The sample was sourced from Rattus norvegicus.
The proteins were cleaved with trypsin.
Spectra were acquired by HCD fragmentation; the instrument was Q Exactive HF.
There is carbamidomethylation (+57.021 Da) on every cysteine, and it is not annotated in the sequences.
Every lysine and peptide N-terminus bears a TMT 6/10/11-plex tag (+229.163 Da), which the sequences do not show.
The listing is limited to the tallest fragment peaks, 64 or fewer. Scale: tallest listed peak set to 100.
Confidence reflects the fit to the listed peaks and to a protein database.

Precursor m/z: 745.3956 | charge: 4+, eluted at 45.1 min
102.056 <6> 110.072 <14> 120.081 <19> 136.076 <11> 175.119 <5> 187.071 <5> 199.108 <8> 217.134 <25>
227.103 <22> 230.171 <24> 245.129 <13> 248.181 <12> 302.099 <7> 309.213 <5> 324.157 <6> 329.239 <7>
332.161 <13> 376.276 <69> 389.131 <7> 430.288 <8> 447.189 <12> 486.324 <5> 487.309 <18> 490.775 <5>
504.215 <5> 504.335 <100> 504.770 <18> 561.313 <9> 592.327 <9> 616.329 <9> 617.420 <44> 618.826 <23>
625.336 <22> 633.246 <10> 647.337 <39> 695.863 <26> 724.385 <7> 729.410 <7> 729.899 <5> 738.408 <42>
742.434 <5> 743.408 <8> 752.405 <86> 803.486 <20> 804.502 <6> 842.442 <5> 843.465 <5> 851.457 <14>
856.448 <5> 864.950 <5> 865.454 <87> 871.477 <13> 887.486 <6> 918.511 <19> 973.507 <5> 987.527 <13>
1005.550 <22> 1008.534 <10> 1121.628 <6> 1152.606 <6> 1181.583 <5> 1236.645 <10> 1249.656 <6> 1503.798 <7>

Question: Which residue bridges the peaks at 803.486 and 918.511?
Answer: Gap 115.025: asparagine (N) with deamidation, residue mass 115.027.

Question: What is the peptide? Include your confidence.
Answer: VTPSQEHLDGPLPEPFSN(+0.98)GEIQK (confidence 99%)

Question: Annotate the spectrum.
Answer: 102.056: imm(E); 110.072: imm(H); 120.081: imm(F); 187.071: int. GE; 199.108: int. TP; 217.134: int. PF-CO; 227.103: int. PE; 230.171: cleaved tag; 245.129: int. PF; 302.099: int. N(+0.98)GE; 309.213: y3^2+; 324.157: int. PEP; 329.239: b1; 332.161: int. PFS; 376.276: y1; 389.131: int. SN(+0.98)GE; 430.288: b2; 447.189: int. PFSN(+0.98); 486.324: y2-H2O; 487.309: y2-NH3; 504.335: y2; 504.770: b7^2+; 561.313: b8^2+; 616.329: y9-H2O^2+; 617.420: y3; 618.826: b9^2+; 625.336: y9^2+; 647.337: b10^2+; 695.863: b11^2+; 742.434: b5; 752.405: b12^2+; 803.486: y5; 856.448: b14-H2O^2+; 865.454: b14^2+; 871.477: b6; 918.511: y6; 1005.550: y7; 1008.534: b7; 1121.628: b8; 1152.606: y8; 1181.583: b20^2+; 1236.645: b9; 1249.656: y9; 1503.798: b12

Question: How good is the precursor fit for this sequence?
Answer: m/z calculated: 745.3932. Resulting error: +3.2 ppm.